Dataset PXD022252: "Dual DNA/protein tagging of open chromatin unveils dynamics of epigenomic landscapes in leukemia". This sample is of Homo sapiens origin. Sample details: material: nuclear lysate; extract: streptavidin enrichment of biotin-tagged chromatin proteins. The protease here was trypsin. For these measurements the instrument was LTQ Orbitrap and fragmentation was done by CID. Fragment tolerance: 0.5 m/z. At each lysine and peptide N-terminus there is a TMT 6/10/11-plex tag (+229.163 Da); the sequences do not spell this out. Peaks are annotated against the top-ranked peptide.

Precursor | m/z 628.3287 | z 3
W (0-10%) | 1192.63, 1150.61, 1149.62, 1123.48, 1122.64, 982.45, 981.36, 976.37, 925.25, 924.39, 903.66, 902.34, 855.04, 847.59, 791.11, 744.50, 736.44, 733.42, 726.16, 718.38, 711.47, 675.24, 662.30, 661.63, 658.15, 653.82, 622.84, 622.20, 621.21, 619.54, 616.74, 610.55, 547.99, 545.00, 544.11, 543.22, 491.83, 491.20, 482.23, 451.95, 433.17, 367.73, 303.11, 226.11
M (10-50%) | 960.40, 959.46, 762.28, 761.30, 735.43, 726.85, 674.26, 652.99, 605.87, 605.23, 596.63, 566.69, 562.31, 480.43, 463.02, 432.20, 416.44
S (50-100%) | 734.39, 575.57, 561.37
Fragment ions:
303.11 y2
416.44 b5^2
432.20 y3
433.17 y3 13C
451.95 b6^2
463.02 y7^2
480.43 b7^2
543.22 y4-18
561.37 y4
566.69 y10-17^2 or y10-18^2
575.57 y10^2
605.23 b9^2
621.21 b3
652.99 b10-18^2
674.26 y5
675.24 y5 13C
726.85 b11^2
734.39 b4
735.43 b4 13C
761.30 y6
855.04 b13^2
924.39 y7
925.25 y7 13C
959.46 b7
960.40 b7 13C
981.36 y8
982.45 y8 13C
1122.64 b8
1149.62 y10
Peptide call: N[+0.9840]YLLPAGYSLEEQR (95%)
Calculated mass: 1881.9675 Da | Protein: TP53-binding protein 1 (TP53BP1, Q12888) | Position in protein: 1845-1858 | Order not fixed by the main ion series: N1-L3